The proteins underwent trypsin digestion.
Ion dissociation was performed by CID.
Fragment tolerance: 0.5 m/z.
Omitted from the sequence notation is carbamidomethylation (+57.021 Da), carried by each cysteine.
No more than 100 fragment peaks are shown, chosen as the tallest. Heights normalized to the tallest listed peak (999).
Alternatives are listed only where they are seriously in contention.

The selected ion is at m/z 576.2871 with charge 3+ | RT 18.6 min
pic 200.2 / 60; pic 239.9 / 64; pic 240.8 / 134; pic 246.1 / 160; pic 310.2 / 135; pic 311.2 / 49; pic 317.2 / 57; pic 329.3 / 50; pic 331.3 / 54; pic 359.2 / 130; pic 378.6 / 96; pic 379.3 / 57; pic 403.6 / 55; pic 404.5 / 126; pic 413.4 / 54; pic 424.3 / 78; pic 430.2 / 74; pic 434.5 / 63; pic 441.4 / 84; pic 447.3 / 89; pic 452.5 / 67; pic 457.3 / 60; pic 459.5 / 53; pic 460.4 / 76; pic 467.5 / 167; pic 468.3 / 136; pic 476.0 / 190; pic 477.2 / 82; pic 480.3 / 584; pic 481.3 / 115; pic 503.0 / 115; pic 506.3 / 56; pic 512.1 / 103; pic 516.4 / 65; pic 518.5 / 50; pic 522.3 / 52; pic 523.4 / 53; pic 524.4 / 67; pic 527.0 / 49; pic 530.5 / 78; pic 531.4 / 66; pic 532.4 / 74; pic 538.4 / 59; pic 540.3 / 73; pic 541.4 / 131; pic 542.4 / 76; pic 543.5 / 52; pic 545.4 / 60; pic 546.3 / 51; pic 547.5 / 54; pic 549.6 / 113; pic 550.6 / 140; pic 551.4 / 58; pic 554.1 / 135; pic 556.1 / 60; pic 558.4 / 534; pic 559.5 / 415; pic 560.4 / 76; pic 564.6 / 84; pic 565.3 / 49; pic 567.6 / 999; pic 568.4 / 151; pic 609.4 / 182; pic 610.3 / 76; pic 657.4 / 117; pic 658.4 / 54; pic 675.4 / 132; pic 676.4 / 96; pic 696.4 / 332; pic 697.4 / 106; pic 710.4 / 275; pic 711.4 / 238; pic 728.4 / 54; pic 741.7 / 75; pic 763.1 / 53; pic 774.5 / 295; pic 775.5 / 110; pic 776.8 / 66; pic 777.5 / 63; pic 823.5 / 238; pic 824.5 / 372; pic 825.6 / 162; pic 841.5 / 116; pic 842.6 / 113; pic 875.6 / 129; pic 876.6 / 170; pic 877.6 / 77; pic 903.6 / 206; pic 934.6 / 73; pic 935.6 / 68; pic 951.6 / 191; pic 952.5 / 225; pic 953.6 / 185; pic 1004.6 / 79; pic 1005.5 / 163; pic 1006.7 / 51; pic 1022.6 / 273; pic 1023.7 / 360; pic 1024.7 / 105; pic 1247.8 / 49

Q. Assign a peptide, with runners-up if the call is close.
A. RTQSTTVEQSEPHAR
How sure: confident

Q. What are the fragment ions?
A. 480.3 (y4), 824.5 (y7), 696.4 (y6), 774.5 (b7), 903.6 (b8), 609.4 (y5), 825.6 (y7 isotope), 246.1 (y2), 240.8 (y4(2+)), 675.4 (b6), 657.4 (b6-18), 481.3 (y4 isotope), 775.5 (b7 isotope), 697.4 (y6 isotope), 610.3 (y5 isotope), 452.5 (b8(2+)), 516.4 (b9(2+)), 1247.8 (b11), 527.0 (y9(2+))

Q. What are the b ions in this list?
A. b6, b7, b8, b9 and b11.

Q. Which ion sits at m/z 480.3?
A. The ion observed at m/z 480.3 is y4. It represents the last 4 residues (PHAR), charge 1+.

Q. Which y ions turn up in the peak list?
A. y2, y4, y5, y6, y7 and y9.